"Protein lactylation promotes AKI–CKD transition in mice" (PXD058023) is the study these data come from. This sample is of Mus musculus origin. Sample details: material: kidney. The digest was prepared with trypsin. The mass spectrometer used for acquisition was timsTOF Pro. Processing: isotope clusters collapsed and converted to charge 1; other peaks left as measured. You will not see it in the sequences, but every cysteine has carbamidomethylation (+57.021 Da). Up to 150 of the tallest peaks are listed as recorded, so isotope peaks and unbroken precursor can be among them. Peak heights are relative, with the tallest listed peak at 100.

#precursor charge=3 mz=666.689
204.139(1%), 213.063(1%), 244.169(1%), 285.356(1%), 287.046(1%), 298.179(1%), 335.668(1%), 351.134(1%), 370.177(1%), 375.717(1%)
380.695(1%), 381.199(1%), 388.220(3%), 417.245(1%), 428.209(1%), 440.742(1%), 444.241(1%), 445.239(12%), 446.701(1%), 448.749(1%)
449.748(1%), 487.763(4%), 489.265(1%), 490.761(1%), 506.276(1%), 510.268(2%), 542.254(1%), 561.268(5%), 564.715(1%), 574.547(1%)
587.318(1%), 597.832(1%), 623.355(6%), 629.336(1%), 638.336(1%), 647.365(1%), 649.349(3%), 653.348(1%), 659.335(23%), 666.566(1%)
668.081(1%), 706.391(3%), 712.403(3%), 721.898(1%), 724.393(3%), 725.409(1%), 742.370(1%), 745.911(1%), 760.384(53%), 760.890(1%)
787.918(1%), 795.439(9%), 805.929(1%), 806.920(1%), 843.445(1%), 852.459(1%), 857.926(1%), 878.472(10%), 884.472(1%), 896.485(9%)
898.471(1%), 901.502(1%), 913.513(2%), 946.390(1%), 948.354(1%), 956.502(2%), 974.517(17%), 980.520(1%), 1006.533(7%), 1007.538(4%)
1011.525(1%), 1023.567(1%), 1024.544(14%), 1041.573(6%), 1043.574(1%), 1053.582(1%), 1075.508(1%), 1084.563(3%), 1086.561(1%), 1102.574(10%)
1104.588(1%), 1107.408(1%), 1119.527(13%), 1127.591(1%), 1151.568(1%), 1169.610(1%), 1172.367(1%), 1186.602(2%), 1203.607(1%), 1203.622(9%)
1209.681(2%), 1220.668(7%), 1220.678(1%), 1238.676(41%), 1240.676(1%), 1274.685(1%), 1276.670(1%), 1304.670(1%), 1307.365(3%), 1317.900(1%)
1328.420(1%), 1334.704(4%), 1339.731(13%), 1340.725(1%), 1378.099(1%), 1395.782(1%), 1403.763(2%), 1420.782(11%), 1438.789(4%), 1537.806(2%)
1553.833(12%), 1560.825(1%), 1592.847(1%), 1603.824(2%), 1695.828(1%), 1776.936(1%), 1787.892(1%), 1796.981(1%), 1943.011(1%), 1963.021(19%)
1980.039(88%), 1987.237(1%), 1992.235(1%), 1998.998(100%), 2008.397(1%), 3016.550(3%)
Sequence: TTVHAITATQK[hydroxyisobutyryl]TVDGPSGK (confidence 90%)
Molecular formula: C85H144N24O31
Theoretical neutral mass: 1997.0429 Da
Share of listed intensity explained: 49%
Bonds covered: 11 of 18
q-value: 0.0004
Neutral mass: 1997.045 Da
Residues the ladder does not order: T1-A5, P16-K19
Labelled peaks: 388.220 [y4], 445.239 [y5 +G], 659.335 [y7 +VD], 760.384 [y8 +T], 380.695 [y8^2], 974.517 [y9 +K[hydroxyisobutyryl]], 487.763 [y9^2], 1102.574 [y10 +Q], 1203.622 [y11 +T], 510.268 [b5], 623.355 [b6 +I], 724.393 [b7 +T], 795.439 [b8 +A], 896.485 [b9 +T], 448.749 [b9^2], 1024.544 [b10 +Q], 1238.676 [b11 +K[hydroxyisobutyryl]], 1339.731 [b12 +T], 1438.789 [b13 +V], 1553.833 [b14 +D], 805.929 [b15^2 +G], 428.209 [y5-17], 542.254 [y6-18], 742.370 [y8-18], 956.502 [y9-18], 1084.563 [y10-18], 1186.602 [y11-17], 706.391 [b7-18], 878.472 [b9-18], 1006.533 [b10-18], 1220.668 [b11-18], 1420.782 [b13-18], 1592.847 [b15-18], 1776.936 [b17-18], 1007.538 [b10-18 isotope], 1340.725 [b12 isotope]